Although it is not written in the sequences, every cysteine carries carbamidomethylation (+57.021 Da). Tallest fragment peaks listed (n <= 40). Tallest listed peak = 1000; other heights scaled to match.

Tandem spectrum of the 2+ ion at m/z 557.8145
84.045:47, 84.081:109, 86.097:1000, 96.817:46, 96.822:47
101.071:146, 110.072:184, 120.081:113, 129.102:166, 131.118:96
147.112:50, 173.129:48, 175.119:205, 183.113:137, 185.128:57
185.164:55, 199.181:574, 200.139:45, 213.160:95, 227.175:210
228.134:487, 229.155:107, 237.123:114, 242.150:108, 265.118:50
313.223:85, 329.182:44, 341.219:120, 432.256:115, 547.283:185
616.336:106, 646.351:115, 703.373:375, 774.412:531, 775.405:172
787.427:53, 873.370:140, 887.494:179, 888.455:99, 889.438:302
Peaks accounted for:
* 175.12 = y1 +R
* 616.34 = y5
* 703.37 = y6 +S
* 774.41 = y7 +A
* 887.49 = y8 +L
* 228.13 = b3 +GAV
* 341.22 = b4 +L
* 101.07 = a2
* 200.14 = a3
* 313.22 = a4
* 185.13 = LA internal
* 185.16 = VL-CO internal
* 213.16 = VL internal
* 84.05 = E-H2O immonium
* 86.10 = L/I immonium
Potential peptides:
1. GAVLASEQALR [0.99]
PTMs: none
Elemental formula: C47H83N15O16
Calculated monoisotopic mass: 1113.6142 Da
Error: +0.2 ppm
Matched intensity: 51%
Backbone bonds with an ion: 5 of 10
Protein: NH(3)-dependent NAD(+) synthetase (nadE, Q8XDZ9)
Species: Escherichia coli

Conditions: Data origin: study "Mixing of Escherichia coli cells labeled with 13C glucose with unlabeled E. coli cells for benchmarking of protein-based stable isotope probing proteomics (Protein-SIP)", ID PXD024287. Organism: Escherichia coli. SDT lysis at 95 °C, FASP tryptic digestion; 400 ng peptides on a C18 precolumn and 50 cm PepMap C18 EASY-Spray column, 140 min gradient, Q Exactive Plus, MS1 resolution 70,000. Sample details: strain: K-12; material: cell pellet; medium: M9 minimal medium with glucose. The proteins had been digested by trypsin. Instrument: Q Exactive Plus; fragmentation: HCD.